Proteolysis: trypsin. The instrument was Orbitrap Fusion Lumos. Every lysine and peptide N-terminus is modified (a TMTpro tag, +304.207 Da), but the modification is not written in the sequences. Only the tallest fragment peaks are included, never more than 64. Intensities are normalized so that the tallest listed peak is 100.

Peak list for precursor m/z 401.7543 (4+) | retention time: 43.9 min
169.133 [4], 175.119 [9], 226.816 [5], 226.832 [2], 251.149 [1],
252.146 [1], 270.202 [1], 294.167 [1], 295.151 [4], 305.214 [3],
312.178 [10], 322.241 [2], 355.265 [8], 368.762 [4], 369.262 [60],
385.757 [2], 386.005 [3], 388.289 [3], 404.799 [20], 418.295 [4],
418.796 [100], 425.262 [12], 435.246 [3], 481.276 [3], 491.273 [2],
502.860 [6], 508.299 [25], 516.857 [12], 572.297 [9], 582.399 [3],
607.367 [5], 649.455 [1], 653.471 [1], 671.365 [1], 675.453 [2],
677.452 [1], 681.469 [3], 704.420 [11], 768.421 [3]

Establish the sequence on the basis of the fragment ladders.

The precursor appears at m/z 401.7543 with charge 4+; its neutral mass is 1602.988 Da.

The y-ion series, read from the C-terminus, with a start of 19.018 (water plus a proton):
y1 175.119: +156.101 = R
y2 312.178: +137.059 = H
y3 425.262: +113.084 = L/I
y4 572.297: +147.035 = M(+15.99)
y5 671.365: +99.068 = V
y6 768.421: +97.056 = P
From the last y ion up to MH+: 835.57 = tentatively K(+304.21) + V, after taking off the terminal +304.21, order unknown

So far the sequence reads [gap 835.57]PVM[Oxidation]LHR, with masses in place of the unread parts. I and L are not distinguished.

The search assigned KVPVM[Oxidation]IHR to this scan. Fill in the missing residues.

835.57 Da is [TMTpro]-K[TMTpro]V, whose residues add up to 835.578.
The whole peptide comes to 1602.989 Da, against 1602.988 measured.

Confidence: confident
Peak assignments: 175.119 (y1), 251.149 (int. IH), 294.167 (y2-H2O), 295.151 (y2-NH3), 305.214 (tag ion), 312.178 (y2), 369.262 (b1 2+), 385.757 (parent-CH4SO 4+), 386.005 (parent-CH4SO 4+ isotope), 418.796 (b2 2+), 425.262 (y3), 508.299 (y4-CH4SO), 516.857 (b4 2+), 572.297 (y4), 607.367 (y5-CH4SO), 671.365 (y5), 704.420 (y6-CH4SO), 768.421 (y6)